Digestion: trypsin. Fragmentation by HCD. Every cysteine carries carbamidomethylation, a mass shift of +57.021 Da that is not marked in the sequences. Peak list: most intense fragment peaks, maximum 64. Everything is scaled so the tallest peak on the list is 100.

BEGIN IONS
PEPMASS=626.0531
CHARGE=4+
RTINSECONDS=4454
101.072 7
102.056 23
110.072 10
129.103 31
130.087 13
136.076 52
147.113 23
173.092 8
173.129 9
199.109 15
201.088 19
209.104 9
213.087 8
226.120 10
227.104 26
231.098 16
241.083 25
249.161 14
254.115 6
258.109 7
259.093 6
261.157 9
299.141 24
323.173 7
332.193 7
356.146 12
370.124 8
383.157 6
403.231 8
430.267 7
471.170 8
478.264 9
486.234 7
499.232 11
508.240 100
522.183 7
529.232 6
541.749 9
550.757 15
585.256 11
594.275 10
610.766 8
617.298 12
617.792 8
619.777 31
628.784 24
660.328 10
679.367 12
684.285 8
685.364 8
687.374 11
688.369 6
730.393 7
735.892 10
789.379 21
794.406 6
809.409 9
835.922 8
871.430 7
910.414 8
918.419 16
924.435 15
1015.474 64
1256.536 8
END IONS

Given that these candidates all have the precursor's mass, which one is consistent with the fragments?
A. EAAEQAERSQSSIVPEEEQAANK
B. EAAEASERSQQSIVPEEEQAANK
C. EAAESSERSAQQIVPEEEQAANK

Best fit: A

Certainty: almost certain
Assigned peaks: 101.072 -> Q immonium; 102.056 -> a1; 129.103 -> y1-H2O; 130.087 -> y1-NH3; 147.113 -> y1; 173.092 -> a2; 199.109 -> PE-CO internal; 201.088 -> b2; 227.104 -> PE internal; 231.098 -> EE-CO internal; 241.083 -> EE-H2O internal; 254.115 -> b3-H2O; 258.109 -> EQ internal; 259.093 -> EE internal; 261.157 -> y2; 332.193 -> y3; 356.146 -> PEE internal; 383.157 -> b4-H2O; 403.231 -> y4; 499.232 -> y9-H2O++; 508.240 -> y9++; 529.232 -> b5; 541.749 -> b10-H2O++; 550.757 -> b10++; 594.275 -> b11++; 628.784 -> b12-H2O++; 660.328 -> y6; 684.285 -> PEEEQA internal; 789.379 -> y7; 918.419 -> y8; 1015.474 -> y9